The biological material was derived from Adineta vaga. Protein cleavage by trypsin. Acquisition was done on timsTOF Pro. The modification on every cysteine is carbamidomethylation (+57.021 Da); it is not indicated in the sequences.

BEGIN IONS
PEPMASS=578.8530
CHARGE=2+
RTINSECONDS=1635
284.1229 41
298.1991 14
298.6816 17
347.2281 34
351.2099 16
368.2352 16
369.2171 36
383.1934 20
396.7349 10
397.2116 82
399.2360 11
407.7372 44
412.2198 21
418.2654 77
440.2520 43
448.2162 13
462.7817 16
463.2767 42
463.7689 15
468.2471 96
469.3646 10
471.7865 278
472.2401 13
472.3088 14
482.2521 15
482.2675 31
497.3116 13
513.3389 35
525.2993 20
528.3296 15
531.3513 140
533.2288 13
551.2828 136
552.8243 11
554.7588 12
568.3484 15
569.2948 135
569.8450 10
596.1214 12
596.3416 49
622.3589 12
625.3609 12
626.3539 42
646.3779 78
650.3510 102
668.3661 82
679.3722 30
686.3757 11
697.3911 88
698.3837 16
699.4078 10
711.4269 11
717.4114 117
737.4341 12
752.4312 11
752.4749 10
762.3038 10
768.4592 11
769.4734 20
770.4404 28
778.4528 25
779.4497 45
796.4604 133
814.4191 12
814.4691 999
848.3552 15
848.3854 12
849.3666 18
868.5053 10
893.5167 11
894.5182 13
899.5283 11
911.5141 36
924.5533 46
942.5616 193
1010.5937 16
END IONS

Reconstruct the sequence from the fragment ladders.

The precursor at m/z 578.8530 with charge 2+ has a neutral mass of 1155.691 Da.

y series, C-terminal residue first, counted from water plus a proton (19.018):
y? 347.2281: +328.2103 = a gap, left open
y? 418.2654: +71.0373 = A
y? 531.3513: +113.0859 = L/I
y? 646.3779: +115.0266 = D
y? 717.4114: +71.0335 = A
y? 814.4691: +97.0577 = P
y? 942.5616: +128.0925 = K
Taking the last y ion from MH+ leaves 214.14 = a gap, perhaps L/I + T

Here is the b series, read from the N-terminus and starting from a proton (1.007):
b? 626.3539: +625.3466 = a gap, left open
b? 911.5141: +285.1602 = a gap, perhaps E + R, or V + W
b? 1010.5937: +99.0796 = V
Remaining mass between the last b ion and MH+ - H2O: 128.09 = K

Between the cleavages of b 911.5141 and y 347.2281, by the precursor mass: 101.04 = T

From these steps alone: {214.14}KPADLATVK. Leu and Ile weigh the same, so both are written L.

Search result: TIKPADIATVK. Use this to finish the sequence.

214.14 = TI (calculated 214.132)
The whole peptide comes to 1155.686 Da, against 1155.691 measured.

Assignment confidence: 99%
Annotated peaks:
y3	347.2281
y4	418.2654
y5	531.3513
y6	646.3779
y7	717.4114
y8	814.4691
y8^2	407.7372
y9	942.5616
y9^2	471.7865
y10^2	528.3296
b6	626.3539
b9	911.5141
b10	1010.5937
y5-18	513.3389
y7-18	699.4078
y8-18	796.4604
y9-18	924.5533
y9-18^2	462.7817
y9-17^2	463.2767
b8-18^2	396.7349
b9-18	893.5167
p-18^2	569.8450
internal PAD	284.1229
internal PADI	397.2116
internal KPAD	412.2198
internal PADIA	468.2471
internal PADIAT	569.2948
b9-18 M+1	894.5182